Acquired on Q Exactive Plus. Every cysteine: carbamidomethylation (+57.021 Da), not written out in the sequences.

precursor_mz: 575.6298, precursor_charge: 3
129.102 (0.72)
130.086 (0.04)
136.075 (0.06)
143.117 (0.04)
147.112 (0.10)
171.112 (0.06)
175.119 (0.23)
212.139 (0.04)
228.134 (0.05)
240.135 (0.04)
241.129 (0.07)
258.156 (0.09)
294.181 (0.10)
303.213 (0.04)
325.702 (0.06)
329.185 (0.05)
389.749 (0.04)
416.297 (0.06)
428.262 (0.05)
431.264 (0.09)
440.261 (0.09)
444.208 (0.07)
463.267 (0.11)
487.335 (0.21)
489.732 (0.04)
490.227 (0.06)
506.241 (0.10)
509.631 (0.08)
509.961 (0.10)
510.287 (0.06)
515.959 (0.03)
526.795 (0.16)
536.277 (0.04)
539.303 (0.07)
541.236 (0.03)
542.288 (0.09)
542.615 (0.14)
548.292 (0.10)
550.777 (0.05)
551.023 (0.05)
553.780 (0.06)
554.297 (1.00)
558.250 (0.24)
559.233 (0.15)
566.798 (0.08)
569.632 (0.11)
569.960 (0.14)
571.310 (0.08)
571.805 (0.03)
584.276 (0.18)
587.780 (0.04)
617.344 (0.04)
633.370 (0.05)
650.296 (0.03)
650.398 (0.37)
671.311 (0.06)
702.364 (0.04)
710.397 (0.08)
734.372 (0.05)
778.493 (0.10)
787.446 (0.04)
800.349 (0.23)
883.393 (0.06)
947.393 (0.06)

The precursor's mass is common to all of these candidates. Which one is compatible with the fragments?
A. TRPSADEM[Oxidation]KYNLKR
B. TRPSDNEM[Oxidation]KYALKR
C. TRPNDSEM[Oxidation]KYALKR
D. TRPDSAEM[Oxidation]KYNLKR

C: TRPNDSEM[Oxidation]KYALKR. Count of matched b and y ions: 5 for A, 14 for B, 16 for C and 5 for D.

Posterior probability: 99%
Labelled peaks: 136.08 is immonium Y | 175.12 is y1 | 241.13 is b2-NH3 | 258.16 is b2 | 303.21 is y2 | 325.70 is y5²⁺ | 389.75 is y6²⁺ | 416.30 is y3 | 431.26 is y7-CH4SO²⁺ | 463.27 is y7²⁺ | 487.34 is y4 | 539.30 is y9-CH4SO²⁺ | 554.30 is precursor-CH4SO³⁺ | 571.31 is y9²⁺ | 571.81 is y9²⁺ M+1 | 584.28 is b5 | 633.37 is y5-NH3 | 650.40 is y5 | 671.31 is b6 | 702.36 is y12-CH4SO²⁺ | 734.37 is y12²⁺ | 778.49 is y6 | 800.35 is b7 | 883.39 is b8-CH4SO | 947.39 is b8